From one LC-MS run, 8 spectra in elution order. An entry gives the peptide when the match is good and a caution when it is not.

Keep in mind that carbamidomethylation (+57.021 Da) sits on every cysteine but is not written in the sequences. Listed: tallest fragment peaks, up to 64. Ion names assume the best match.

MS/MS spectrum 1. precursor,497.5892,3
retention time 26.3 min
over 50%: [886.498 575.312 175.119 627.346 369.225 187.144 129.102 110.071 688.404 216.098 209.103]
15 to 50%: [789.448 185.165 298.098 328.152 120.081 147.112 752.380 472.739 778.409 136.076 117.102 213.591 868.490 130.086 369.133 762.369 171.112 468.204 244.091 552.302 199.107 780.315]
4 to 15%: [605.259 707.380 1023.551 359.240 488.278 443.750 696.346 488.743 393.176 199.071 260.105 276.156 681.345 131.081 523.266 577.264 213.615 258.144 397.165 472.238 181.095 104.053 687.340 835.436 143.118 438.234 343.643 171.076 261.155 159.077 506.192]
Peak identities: none
Possible peptides: not identified
Precursor neutral mass: 1489.746 Da

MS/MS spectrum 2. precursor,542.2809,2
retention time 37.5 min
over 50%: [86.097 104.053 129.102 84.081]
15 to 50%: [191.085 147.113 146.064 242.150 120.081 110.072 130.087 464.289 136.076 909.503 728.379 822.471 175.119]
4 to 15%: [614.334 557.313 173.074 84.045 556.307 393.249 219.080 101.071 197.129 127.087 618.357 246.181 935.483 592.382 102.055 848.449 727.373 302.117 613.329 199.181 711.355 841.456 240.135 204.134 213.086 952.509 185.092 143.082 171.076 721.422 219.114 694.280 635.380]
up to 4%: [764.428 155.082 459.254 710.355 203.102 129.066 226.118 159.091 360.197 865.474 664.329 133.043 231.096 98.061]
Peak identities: y1 +K (147.113); y2 +V (246.181); y3 +F (393.249); y4 +A (464.289); y5 +K(carb) (635.380); y6 +E (764.428); y7 +T (865.474); y8 +S (952.509); b2 +MS (219.080); y1-18 (129.102); y1-17 (130.087); y5-17 (618.357); y7-17 (848.449); y8-17 (935.483); b3-18 (302.117); a2 (191.085); imm E-18 (84.045); imm K-17 (84.081); imm E (102.055); imm M (104.053); imm F (120.081)
Possible peptides:
1. MSTEK(carb)AFVK: 90%
Molecular formula: C47H78N12O15S; Monoisotopic mass: 1082.5430 Da; Error: +3.9 ppm; Matched intensity: 49%; Cleavages seen: 8 of 8; Precursor neutral mass: 1082.547 Da

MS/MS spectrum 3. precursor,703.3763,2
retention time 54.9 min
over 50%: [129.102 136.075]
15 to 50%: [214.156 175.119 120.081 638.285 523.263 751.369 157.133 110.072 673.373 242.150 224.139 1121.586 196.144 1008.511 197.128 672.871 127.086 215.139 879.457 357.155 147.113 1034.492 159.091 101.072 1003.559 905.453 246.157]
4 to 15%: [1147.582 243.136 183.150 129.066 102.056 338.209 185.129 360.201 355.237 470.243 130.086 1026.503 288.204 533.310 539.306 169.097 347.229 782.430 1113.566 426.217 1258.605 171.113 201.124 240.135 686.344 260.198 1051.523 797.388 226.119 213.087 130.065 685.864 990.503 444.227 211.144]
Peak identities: y1 +R (175.119); y3 +QG (360.201); y4 +Y (523.263); y5 +D (638.285); y6 +I (751.369); y8 +EK(carb) (1051.523); b2 +QL (242.150); b3 +I (355.237); y7-17 (905.453); y8-17 (1034.492); y9-17 (1147.582); b2-18 (224.139); b3-17 (338.209); a1 (101.072); a2 (214.156); imm E (102.056); imm Y (136.075)
Possible peptides:
1. QLIEK(carb)IDYQGR: 80%
Precursor neutral mass: 1404.738 Da

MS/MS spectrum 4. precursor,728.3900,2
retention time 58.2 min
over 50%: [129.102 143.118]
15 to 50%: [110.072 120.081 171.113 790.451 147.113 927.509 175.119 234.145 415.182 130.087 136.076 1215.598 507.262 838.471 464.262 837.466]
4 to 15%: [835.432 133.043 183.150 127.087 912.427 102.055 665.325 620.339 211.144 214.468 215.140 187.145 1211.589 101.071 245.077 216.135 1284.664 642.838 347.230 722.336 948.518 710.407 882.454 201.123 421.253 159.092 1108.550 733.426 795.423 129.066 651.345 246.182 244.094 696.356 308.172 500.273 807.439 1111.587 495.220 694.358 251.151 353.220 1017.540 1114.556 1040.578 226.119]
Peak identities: y1 +K (147.113); y2 +S (234.145); y3 +L (347.230); y4 +C (507.262); y5 +I (620.339); y6 +L (733.426); y7 +G (790.451); y8 +H (927.509); y8(2+) (464.262); y11 +EDI (1284.664); y11(2+) (642.838); b2 +AV (171.113); b4 +ED (415.182); b6 +IH (665.325); b8 +GL (835.432); b9 +I (948.518); b10 +C (1108.550); y1-18 (129.102); y1-17 (130.087); y2-18 (216.135); a2 (143.118); a8 (807.439); int LS (201.123); int ED (245.077); int IH (251.151); int IHG (308.172); int IHGL (421.253); int EDIH (495.220); imm E (102.055); imm H (110.072); imm C(cam) (133.043)
Possible peptides:
1. AVEDIHGLICLSK with an M+1 precursor: 99%
Molecular formula: C63H107N17O20S; Monoisotopic mass: 1453.7599 Da; Matched intensity: 65%; Cleavages seen: 10 of 12; Precursor neutral mass: 1454.765 Da (M+1 peak)

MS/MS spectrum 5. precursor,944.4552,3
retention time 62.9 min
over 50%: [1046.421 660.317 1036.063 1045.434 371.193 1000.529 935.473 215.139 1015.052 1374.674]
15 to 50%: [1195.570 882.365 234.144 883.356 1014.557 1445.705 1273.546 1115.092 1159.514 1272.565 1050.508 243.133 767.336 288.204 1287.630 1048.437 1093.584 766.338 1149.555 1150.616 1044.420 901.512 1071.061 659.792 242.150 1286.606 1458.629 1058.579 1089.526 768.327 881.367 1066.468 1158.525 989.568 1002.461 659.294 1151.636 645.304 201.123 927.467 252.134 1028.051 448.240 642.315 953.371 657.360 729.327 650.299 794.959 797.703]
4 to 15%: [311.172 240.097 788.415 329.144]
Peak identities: y2 +SK (234.144); y4 +VD (448.240); y6 +PD (660.317); y7 +K (788.415); y8 +F (935.473); y9 +D (1050.508); y15(2+) (927.467); b2 +LE (243.133); b3 +Q (371.193); y6-18 (642.315); a2 (215.139); int EQA (329.144)
Possible peptides:
1. LEQAPDWHLYQYHVDFKPDVDSK with an M+1 precursor: 80%
2. LEQAPDWHLYQ(deam)YHVDFKPDVDSK: 10%
The extra dalton could be deamidation or an isotope peak.
Precursor neutral mass: 2830.344 Da (M+1 peak)

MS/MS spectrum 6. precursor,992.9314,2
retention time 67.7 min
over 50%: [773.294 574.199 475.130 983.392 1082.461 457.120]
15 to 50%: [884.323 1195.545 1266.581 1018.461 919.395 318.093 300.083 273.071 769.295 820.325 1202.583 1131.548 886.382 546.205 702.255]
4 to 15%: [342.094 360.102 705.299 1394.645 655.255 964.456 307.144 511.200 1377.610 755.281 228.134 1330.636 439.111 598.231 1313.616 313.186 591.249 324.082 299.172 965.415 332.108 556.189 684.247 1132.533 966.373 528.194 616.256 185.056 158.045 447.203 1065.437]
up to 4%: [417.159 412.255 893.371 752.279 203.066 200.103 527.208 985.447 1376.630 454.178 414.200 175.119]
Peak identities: y2 +CK (307.144); y3 +M(ox) (454.178); y4 +G (511.200); y5 +S (598.231); y6 +G (655.255); y7 +N (769.295); y8 +D (884.323); b3 +DDS (318.093); y4-64 (447.203); y7-64 (705.299); y8-64 (820.325); b3-18 (300.083); a2 (203.066)
Possible peptides:
1. DDSDFPPIVLDNGSGM(ox)CK with an M+2 precursor: 75%
2. DDSDFPPILVDNGSGM(ox)CK with an M+2 precursor: 10%
The peaks leave doubt about the order of one residue pair.
Precursor neutral mass: 1983.848 Da (M+2 peak)

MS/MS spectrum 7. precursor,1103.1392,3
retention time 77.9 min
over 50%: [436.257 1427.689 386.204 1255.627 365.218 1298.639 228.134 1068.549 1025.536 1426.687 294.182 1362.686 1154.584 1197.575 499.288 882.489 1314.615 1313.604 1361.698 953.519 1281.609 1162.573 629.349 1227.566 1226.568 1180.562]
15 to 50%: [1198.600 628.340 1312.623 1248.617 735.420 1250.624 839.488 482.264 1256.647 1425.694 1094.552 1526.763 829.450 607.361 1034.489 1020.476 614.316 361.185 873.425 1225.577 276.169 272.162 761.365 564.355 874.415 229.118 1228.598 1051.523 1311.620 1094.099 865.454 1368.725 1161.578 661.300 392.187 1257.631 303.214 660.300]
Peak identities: y2 +FK (294.182); y3 +A (365.218); y4 +A (436.257); y5 +K(carb) (607.361); y6 +Q (735.420); y7 +F (882.489); y8 +A (953.519); y9 +D (1068.549); y10 +E (1197.575); y11 +T (1298.639); y13 +DL (1526.763); b3 +SAL (272.162); b4 +N (386.204); b5 +I (499.288); b6 +D (614.316); b8 +CV (873.425); y2-18 (276.169); y7-17 (865.454); y9-17 (1051.523); y10-17 (1180.562); y11-17 (1281.609); b5-17 (482.264)
Possible peptides:
1. SALNIDCVM(ox)QCNDEDDLTEDAFQK(carb)AAFK: 90%
Molecular formula: C136H211N37O53S3; Monoisotopic mass: 3306.4115 Da; Error: -4.8 ppm; Matched intensity: 39%; Cleavages seen: 16 of 27; Precursor neutral mass: 3306.396 Da

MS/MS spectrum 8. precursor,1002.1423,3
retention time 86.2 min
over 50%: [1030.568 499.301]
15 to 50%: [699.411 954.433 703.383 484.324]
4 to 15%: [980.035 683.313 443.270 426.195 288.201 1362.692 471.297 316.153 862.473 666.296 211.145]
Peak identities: y4 (499.301); y6 +SL (699.411); y7 +Y (862.473); y9 +PA (1030.568); b6 (683.313); b9 +AAE (954.433); b6-17 (666.296); int LP (211.145); int PVND (426.195)
Possible peptides:
1. APVNDWAAEMESLDIDTDPAYSLPINR with an M+1 precursor: 60%
Precursor neutral mass: 3003.405 Da (M+1 peak)

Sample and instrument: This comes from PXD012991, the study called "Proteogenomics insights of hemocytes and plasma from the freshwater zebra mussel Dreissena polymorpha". Species: Dreissena polymorpha. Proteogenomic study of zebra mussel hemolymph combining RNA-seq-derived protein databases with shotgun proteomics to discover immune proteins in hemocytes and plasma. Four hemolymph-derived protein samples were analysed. Protease used: trypsin. Mass spectrometer: Q Exactive.